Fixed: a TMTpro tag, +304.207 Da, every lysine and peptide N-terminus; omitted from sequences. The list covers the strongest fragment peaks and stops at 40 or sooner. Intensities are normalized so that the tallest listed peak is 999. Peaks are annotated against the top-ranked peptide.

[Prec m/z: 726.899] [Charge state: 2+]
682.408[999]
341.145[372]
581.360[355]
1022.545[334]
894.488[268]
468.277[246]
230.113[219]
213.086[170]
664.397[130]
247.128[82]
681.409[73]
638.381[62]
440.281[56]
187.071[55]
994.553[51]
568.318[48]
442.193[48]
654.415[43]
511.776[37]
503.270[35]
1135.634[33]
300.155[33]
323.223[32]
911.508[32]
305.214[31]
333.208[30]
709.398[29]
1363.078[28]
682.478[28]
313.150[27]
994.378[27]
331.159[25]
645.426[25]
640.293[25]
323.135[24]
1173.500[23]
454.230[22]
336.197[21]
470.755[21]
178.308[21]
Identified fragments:
* 247.128 = y2 +DL
* 468.277 = b1 +Y
* 581.360 = b2 +I
* 682.408 = b3 +T
* 894.488 = b5 +PD
* 1022.545 = b6 +Q
* 1135.634 = b7 +L
* 300.155 = y3-H2O
* 664.397 = b3-H2O
* 440.281 = a1
* 654.415 = a3
* 994.553 = a6
* 187.071 = int(AD)
* 213.086 = int(PD)
* 341.145 = int(PDQ)
* 442.193 = int(TPDQ)
* 454.230 = int(PDQL)
* 640.293 = int(PDQLAD)
* 305.214 = whole tag
Peptide: YITPDQLADL - 0.99
Modifications: only the fixed ones; Molecular formula: C60[13C]7H106N12[15N]2O21; Calculated mass: 1451.7833 Da; Explained intensity: 79%; Observed mass: 1451.783 Da; Termini: one end was not made by the enzyme; Order not fixed by the main ion series: P4-D5, D9-L10

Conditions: The sample originates from Mus musculus. Recorded for this sample: strain: C57BL/6J; genotype: wild type; mixed in run: ages 6, 15, 24 and 30 months. Protease for the digest: trypsin. Note that the instrument was Orbitrap Fusion Lumos.